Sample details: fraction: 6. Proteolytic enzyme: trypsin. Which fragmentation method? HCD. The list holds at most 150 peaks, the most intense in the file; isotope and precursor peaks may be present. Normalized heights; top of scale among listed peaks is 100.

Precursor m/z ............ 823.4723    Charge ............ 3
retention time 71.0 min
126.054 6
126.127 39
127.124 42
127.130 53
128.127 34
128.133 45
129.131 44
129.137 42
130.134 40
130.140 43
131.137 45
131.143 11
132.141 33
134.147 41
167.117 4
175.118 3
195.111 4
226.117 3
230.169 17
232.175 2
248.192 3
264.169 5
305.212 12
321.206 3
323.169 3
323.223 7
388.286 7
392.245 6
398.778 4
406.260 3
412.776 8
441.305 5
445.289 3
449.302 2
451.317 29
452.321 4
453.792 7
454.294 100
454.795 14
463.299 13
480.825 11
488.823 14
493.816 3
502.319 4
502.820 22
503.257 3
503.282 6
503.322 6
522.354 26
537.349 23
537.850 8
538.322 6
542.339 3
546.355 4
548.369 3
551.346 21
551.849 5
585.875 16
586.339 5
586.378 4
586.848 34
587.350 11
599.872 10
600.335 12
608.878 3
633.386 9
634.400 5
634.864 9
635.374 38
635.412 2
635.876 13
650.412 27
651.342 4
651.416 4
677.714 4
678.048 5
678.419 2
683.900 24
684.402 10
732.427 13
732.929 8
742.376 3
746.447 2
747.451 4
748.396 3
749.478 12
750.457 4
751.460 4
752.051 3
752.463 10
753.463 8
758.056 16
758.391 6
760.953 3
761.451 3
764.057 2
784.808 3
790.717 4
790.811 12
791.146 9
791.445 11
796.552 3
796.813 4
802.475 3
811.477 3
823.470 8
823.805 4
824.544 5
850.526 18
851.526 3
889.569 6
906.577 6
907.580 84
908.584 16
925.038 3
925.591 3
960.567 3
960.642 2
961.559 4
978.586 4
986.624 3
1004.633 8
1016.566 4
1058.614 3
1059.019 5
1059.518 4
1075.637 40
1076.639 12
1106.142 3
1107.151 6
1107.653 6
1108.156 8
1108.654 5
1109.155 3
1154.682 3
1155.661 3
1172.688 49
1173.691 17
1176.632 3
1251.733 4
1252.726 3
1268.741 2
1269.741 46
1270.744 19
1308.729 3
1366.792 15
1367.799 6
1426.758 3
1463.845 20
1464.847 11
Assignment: [+304.2071]-SK[+304.2071]T[+79.9663]PPPPPQTVQAK[+304.2071]
Confidence: 0.99
Not ruled out: none
Modifications: a TMTpro tag on the N-terminus, a TMTpro tag on K2, phosphorylation on T3 and a TMTpro tag on K14 | Formula: C90[13C]21H186N21[15N]6O32P | Theoretical neutral mass: 2467.4021 Da | Precursor error: -2.9 ppm | Share of listed intensity explained: 79% | Cleavages seen: 13 of 13 | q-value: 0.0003 | Stretches of unproven order: none
Annotation:
454.294 → b3-H3PO4 2+
907.580 → b3-H3PO4
127.130 → reporter
1172.688 → y8
1269.741 → y9
131.137 → reporter
128.133 → reporter
129.131 → reporter
130.140 → reporter
127.124 → reporter
129.137 → reporter
134.147 → reporter
130.134 → reporter
1075.637 → y7
126.127 → reporter
635.374 → y9 2+
128.127 → reporter
586.848 → y8 2+
132.141 → reporter
451.317 → y1
650.412 → y3
522.354 → y2
683.900 → y10 2+
502.820 → b4-H3PO4 2+
551.346 → b5-H3PO4 2+
1463.845 → y11
1270.744 → y9 iso1
850.526 → y5
1173.691 → y8 iso1
908.584 → b3-H3PO4 iso1
1366.792 → y10
454.795 → b3-H3PO4 2+ iso1
732.427 → y11 2+
635.876 → y9 2+ iso1
790.811 → precursor-H3PO4 3+
600.335 → b5 2+
305.212 → tag ion
1076.639 → y7 iso1
749.478 → y4
587.350 → y8 2+ iso1
1464.847 → y11 iso1
131.143 → reporter
599.872 → b6-H3PO4 2+
684.402 → y10 2+ iso1
633.386 → y3-NH3
791.146 → precursor-H3PO4 3+ iso1
412.776 → b2 2+
823.470 → precursor 3+
1004.633 → b4-H3PO4
732.929 → y11 2+ iso1
503.282 → b3 2+
503.322 → b4-H3PO4 2+ iso1
392.245 → b1
1367.799 → y10 iso1
538.322 → y7 2+
551.849 → b5-H3PO4 2+ iso1
1251.733 → y9-H2O
167.117 → int(PP-CO)
195.111 → int(PP)
452.321 → y1 iso1
978.586 → y6
651.342 → int(PPQTVQ)
651.416 → y3 iso1
961.559 → y6-NH3
823.805 → precursor 3+ iso1
1154.682 → y8-H2O
760.953 → b9-H3PO4 2+
811.477 → b10-H3PO4 2+
796.552 → a2
761.451 → b9-H3PO4 2+ iso1
851.526 → y5 iso1
226.117 → int(PQ)
1252.726 → y9-H2O iso1
1058.614 → y7-NH3
323.169 → int(PPQ)
1155.661 → y8-NH3
960.567 → y6-H2O
925.038 → b12-H3PO4 2+